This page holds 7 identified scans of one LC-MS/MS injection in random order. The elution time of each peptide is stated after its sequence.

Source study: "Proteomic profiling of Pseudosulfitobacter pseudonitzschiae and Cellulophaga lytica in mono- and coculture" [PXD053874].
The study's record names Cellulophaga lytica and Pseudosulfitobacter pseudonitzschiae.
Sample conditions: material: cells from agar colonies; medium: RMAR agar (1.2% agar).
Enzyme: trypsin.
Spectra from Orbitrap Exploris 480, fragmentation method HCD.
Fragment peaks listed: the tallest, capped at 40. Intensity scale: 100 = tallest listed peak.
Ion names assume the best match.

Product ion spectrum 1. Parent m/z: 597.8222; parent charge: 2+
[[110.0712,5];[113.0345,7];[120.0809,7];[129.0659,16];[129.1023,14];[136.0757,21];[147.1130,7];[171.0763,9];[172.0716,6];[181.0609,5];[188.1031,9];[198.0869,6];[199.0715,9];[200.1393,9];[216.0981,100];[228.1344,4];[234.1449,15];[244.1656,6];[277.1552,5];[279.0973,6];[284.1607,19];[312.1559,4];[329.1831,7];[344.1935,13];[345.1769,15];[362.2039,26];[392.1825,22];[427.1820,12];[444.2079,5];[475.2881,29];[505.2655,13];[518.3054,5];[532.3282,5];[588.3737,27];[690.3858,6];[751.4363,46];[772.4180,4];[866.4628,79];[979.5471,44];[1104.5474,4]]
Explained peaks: 147.1130 [y(1) +K], 234.1449 [y(2) +S], 362.2039 [y(3) +Q], 475.2881 [y(4) +I], 588.3737 [y(5) +L], 751.4363 [y(6) +Y], 866.4628 [y(7) +D], 979.5471 [y(8) +I], 216.0981 [b(2) +TN], 329.1831 [b(3) +I], 444.2079 [b(4) +D], 129.1023 [y(1)-H2O], 344.1935 [y(3)-H2O], 345.1769 [y(3)-NH3], 198.0869 [b(2)-H2O], 199.0715 [b(2)-NH3], 312.1559 [b(3)-NH3], 427.1820 [b(4)-NH3], 188.1031 [a(2)], 200.1393 [int NI-CO], 228.1344 [int NI], 277.1552 [int YL], 279.0973 [int DY], 392.1825 [int IDY], 505.2655 [int IDYL], 136.0757 [Y immonium]
Best candidate: TNIDYLIQSK 0.99
Retention time: 28.1 min

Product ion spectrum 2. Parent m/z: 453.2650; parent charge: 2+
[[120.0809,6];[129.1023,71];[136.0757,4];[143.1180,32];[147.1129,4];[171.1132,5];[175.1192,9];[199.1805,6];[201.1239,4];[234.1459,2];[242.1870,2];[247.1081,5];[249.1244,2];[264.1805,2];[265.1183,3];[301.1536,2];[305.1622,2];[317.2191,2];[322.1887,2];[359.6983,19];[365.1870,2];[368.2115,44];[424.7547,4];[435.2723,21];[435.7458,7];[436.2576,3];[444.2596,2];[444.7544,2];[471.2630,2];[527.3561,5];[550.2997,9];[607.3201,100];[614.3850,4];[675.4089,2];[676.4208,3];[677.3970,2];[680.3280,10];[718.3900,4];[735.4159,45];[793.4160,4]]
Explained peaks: 175.1192 [y(1) +R], 322.1887 [y(2) +F], 435.2723 [y(3) +L], 550.2997 [y(4) +D], 607.3201 [y(5) +G], 735.4159 [y(6) +K], 368.2115 [y(6)++], 424.7547 [y(7)++ +L], 171.1132 [b(2) +GL], 305.1622 [y(2)-NH3], 718.3900 [y(6)-NH3], 359.6983 [y(6)-NH3++], 143.1180 [a(2)], 444.2596 [precursor-H2O++], 444.7544 [precursor-NH3++], 242.1870 [int LK], 301.1536 [int KGD], 120.0809 [F immonium]
Best candidate: GLKGDLFR 0.99
Retention time: 21.1 min

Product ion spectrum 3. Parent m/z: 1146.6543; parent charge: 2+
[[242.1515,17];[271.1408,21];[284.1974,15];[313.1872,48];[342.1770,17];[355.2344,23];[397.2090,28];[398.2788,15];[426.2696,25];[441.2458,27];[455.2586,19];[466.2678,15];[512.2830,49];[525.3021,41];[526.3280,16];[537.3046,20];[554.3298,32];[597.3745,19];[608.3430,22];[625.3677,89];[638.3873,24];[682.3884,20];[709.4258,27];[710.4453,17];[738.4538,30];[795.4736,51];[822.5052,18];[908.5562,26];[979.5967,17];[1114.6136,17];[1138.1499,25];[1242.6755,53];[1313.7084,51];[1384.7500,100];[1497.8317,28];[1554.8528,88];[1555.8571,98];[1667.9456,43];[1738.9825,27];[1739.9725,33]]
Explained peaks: 397.2090 [y(3) +YSK], 525.3021 [y(4) +K], 638.3873 [y(5) +L], 709.4258 [y(6) +A], 822.5052 [y(7) +L], 1114.6136 [y(9) +YE], 1242.6755 [y(11) +GA], 1313.7084 [y(12) +A], 1384.7500 [y(13) +A], 1497.8317 [y(14) +I], 1554.8528 [y(15) +G], 1667.9456 [y(16) +L], 1738.9825 [y(17) +A], 284.1974 [b(3) +IGI], 355.2344 [b(4) +A], 426.2696 [b(5) +A], 554.3298 [b(6) +Q], 625.3677 [b(7) +A], 738.4538 [b(8) +L], 795.4736 [b(9) +G], 908.5562 [b(10) +I], 979.5967 [b(11) +A], 537.3046 [b(6)-NH3], 608.3430 [b(7)-NH3], 398.2788 [a(5)], 597.3745 [a(7)], 1138.1499 [precursor-NH3++], 242.1515 [int GIA], 271.1408 [int AAQ], 313.1872 [int QAL], 342.1770 [int AAQA], 1555.8571 [y(15) 13C], 1739.9725 [y(17) 13C]
Best candidate: IGIAAQALGIAAGAYELALKYSK 0.99
Retention time: 56.3 min

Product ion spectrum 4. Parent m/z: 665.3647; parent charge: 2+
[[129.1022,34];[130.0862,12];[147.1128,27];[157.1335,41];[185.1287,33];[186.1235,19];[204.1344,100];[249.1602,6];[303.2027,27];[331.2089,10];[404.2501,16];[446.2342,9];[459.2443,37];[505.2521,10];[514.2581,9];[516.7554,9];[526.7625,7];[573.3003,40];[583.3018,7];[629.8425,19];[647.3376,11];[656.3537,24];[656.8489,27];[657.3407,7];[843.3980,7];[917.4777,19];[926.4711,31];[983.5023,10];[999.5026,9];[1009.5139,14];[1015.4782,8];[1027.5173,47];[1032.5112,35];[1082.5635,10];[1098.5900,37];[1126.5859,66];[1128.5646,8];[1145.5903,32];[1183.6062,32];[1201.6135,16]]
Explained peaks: 147.1128 [y(1) +K], 204.1344 [y(2) +G], 303.2027 [y(3) +V], 404.2501 [y(4) +T], 647.3376 [y(6) +NE], 917.4777 [y(8) +NR], 459.2443 [y(8)++], 1032.5112 [y(9) +D], 516.7554 [y(9)++], 1145.5903 [y(10) +L], 573.3003 [y(10)++], 629.8425 [y(11)++ +L], 185.1287 [b(2) +AL], 926.4711 [b(8)], 1027.5173 [b(9) +T], 514.2581 [b(9)++], 1126.5859 [b(10) +V], 1183.6062 [b(11) +G], 129.1022 [y(1)-H2O], 130.0862 [y(1)-NH3], 186.1235 [y(2)-H2O], 1015.4782 [y(9)-NH3], 1128.5646 [y(10)-NH3], 1009.5139 [b(9)-H2O], 505.2521 [b(9)-H2O++], 583.3018 [b(11)-H2O++], 157.1335 [a(2)], 1098.5900 [a(10)], 656.3537 [precursor-H2O++], 656.8489 [precursor-NH3++]
Best candidate: ALLDNRNETVGK 0.99
Retention time: 14.3 min

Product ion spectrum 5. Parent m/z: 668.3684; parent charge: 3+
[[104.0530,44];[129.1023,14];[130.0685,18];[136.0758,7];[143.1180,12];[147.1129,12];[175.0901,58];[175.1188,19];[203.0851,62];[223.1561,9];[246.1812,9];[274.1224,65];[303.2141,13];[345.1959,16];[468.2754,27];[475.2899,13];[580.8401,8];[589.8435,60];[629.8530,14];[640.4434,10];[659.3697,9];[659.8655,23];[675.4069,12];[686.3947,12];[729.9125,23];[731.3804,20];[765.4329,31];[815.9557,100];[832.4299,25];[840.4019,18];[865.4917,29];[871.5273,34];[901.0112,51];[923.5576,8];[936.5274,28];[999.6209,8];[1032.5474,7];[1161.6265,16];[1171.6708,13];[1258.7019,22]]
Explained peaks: 147.1129 [y(1) +K], 246.1812 [y(2) +V], 475.2899 [y(4) +TQ], 675.4069 [y(6) +TV], 871.5273 [y(8) +PV], 999.6209 [y(9) +K], 1171.6708 [y(11) +GD], 1258.7019 [y(12) +S], 629.8530 [y(12)++], 686.3947 [y(13)++ +L], 729.9125 [y(14)++ +S], 765.4329 [y(15)++ +A], 815.9557 [y(16)++ +T], 865.4917 [y(17)++ +V], 901.0112 [y(18)++ +A], 936.5274 [y(19)++ +A], 203.0851 [b(2) +MA], 274.1224 [b(3) +A], 832.4299 [b(9)], 129.1023 [y(1)-H2O], 175.0901 [a(2)], 104.0530 [M immonium]
Best candidate: MAAVTASLSGDKPVTVTQVK 0.99
Retention time: 24.2 min

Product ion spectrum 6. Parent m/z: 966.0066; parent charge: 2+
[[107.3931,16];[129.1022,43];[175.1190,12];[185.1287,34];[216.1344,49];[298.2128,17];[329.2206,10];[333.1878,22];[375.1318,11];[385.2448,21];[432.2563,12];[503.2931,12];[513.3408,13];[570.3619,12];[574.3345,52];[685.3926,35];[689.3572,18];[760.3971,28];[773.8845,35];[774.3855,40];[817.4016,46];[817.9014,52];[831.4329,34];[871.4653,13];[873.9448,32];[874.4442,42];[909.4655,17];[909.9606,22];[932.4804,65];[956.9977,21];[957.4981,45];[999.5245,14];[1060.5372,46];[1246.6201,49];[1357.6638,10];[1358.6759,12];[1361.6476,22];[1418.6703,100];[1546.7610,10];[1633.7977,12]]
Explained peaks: 175.1190 [y(1) +R], 333.1878 [y(3) +SA], 432.2563 [y(4) +V], 503.2931 [y(5) +A], 574.3345 [y(6) +A], 689.3572 [y(7) +D], 760.3971 [y(8) +A], 831.4329 [y(9) +A], 932.4804 [y(10) +T], 1060.5372 [y(11) +Q], 1246.6201 [y(12) +W], 1361.6476 [y(13) +D], 1418.6703 [y(14) +G], 1546.7610 [y(15) +K], 773.8845 [y(15)++], 1633.7977 [y(16) +S], 817.4016 [y(16)++], 873.9448 [y(17)++ +L], 909.4655 [y(18)++ +A], 185.1287 [b(2) +IA], 298.2128 [b(3) +L], 385.2448 [b(4) +S], 513.3408 [b(5) +K], 570.3619 [b(6) +G], 685.3926 [b(7) +D], 871.4653 [b(8) +W], 999.5245 [b(9) +Q], 1357.6638 [b(13)], 956.9977 [precursor-H2O++], 957.4981 [precursor-NH3++], 216.1344 [int SK], 329.2206 [int LSK], 774.3855 [y(15)++ 13C], 817.9014 [y(16)++ 13C], 874.4442 [y(17)++ 13C], 909.9606 [y(18)++ 13C], 1358.6759 [b(13) 13C]
Best candidate: IALSKGDWQTAADAAVSAR 0.99
Retention time: 29.1 min

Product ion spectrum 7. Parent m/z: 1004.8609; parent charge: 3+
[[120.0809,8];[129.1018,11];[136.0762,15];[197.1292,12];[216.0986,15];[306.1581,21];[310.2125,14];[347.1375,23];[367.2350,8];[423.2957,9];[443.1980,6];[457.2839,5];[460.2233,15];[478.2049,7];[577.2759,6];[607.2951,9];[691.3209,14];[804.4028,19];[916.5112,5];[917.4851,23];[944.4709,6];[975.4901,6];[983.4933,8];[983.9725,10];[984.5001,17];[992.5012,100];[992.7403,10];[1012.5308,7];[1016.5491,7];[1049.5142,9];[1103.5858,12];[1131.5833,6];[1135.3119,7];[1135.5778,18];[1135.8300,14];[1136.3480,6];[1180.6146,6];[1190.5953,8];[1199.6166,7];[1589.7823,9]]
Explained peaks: 306.1581 [y(2) +MR], 478.2049 [y(4) +GD], 577.2759 [y(5) +V], 691.3209 [y(6) +N], 804.4028 [y(7) +L], 917.4851 [y(8) +I], 1016.5491 [y(9) +V], 1103.5858 [y(10) +S], 1589.7823 [y(16)], 992.5012 [y(20)++], 216.0986 [b(2) +TN], 347.1375 [b(3) +M], 460.2233 [b(4) +L], 607.2951 [b(5) +F], 916.5112 [b(8) +PVI], 983.4933 [y(20)-H2O++], 983.9725 [y(20)-NH3++], 443.1980 [b(4)-NH3], 197.1292 [int PV], 310.2125 [int PVI], 423.2957 [int PVIL], 457.2839 [int LFPV], 120.0809 [F immonium]
Best candidate: TNMLFPVILPPTVGGGNNSSVILNVGDMR 0.99
Retention time: 51.2 min